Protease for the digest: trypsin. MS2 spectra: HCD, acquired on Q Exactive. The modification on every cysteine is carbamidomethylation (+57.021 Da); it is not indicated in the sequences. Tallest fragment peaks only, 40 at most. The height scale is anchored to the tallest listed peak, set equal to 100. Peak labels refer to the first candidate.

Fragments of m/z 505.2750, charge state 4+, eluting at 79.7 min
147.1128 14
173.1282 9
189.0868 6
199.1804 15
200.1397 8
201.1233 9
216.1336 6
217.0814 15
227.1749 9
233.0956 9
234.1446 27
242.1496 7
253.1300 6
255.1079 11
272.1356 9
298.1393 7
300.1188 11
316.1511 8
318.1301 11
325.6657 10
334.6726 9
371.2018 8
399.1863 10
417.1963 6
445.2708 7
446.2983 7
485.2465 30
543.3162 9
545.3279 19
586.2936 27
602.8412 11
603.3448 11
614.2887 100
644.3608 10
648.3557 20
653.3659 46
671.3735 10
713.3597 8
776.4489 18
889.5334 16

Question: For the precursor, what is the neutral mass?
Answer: First m/z − 1.00728, then × 4: 2017.071 Da.

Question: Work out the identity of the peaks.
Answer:
147.1128	y1+
173.1282	int(VT-CO)
189.0868	int(TD-CO)
201.1233	int(VT)
216.1336	y2-H2O+
217.0814	int(TD)
234.1446	y2+
255.1079	b2-NH3+
272.1356	b2+
298.1393	int(VTD-H2O)
300.1188	int(TDT-H2O)
316.1511	int(VTD)
318.1301	int(TDT)
371.2018	b3+
417.1963	int(VTDT)
445.2708	y8++
446.2983	y4+
485.2465	b4+
543.3162	y5-H2O+
545.3279	y10++
586.2936	a5+
602.8412	y11++
603.3448	y11++ 13C
614.2887	b5+
644.3608	y12-H2O++
648.3557	y6+
653.3659	y12++
713.3597	b6+
776.4489	y7+
889.5334	y8+

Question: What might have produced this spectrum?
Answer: DRVNEVTDTVLKSDLVSK [near certain, 99%]

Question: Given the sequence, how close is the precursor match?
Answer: The deviation from the calculated m/z of 505.2746 is +0.9 ppm.

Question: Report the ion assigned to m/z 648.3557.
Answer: Identity of m/z 648.3557: y6+ - the last 6 residues (SDLVSK), charge 1+.